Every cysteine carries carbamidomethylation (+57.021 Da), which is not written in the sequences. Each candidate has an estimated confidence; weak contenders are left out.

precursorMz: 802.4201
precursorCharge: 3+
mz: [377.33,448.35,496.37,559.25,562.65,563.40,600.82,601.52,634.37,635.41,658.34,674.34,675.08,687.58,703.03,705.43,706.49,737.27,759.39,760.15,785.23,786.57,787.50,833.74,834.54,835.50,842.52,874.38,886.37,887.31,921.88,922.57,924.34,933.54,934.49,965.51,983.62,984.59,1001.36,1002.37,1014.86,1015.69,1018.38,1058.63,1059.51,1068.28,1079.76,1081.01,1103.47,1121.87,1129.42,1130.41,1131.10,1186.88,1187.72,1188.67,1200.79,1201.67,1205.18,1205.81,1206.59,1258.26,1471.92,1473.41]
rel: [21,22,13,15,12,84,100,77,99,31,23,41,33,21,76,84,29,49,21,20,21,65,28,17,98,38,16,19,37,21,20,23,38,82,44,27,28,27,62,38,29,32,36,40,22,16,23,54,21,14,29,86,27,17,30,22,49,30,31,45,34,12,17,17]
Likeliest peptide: SIAVGMVETLGFPAVVEAADAMVK 0.99
Chemical formula: C107H177N25O33S2; Theoretical neutral mass: 2404.2382 Da; Bond coverage: 16 of 23; From protein: Carboxysome shell protein CcmK (ccmK, O30709)
Peak annotations: y3 377.33, y4 448.35, y5 563.40, y6 634.37, y7 705.43, y8 834.54, y9 933.54, y12 1200.79, y12++ 600.82, y13++ 674.34, y14++ 703.03, y17++ 874.38, y18++ 924.34, y20++ 1018.38, b6 559.25, b7 658.34, b11 1058.63, b12 1205.81, b14++ 687.58, b15++ 737.27, b16++ 786.57, b18++ 886.37, b22++ 1081.01, b23++ 1130.41, b10-H2O 983.62, y15++ or a8 759.39, y22++ or y11 1103.47, y6 isotope 635.41, y7 isotope 706.49, y8 isotope 835.50, y9 isotope 934.49, b11 isotope 1059.51, y12 isotope 1201.67

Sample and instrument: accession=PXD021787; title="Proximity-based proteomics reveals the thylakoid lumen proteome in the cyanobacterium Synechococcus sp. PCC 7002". The study's record names Synechococcus sp. and Picosynechococcus sp. PCC 7002. The sample: strain: PCC 7002; material: cells; medium: A+ medium, 37 °C, continuous light; treatment: biotin-phenol 2.5 mM 30 min then H2O2 10 mM 1 min (APEX2 labelling); extract: streptavidin enrichment of biotinylated proteins, on-bead trypsin digest. Digest: trypsin. The data come from Q Exactive HF-X. Fragment tolerance: 0.5 m/z.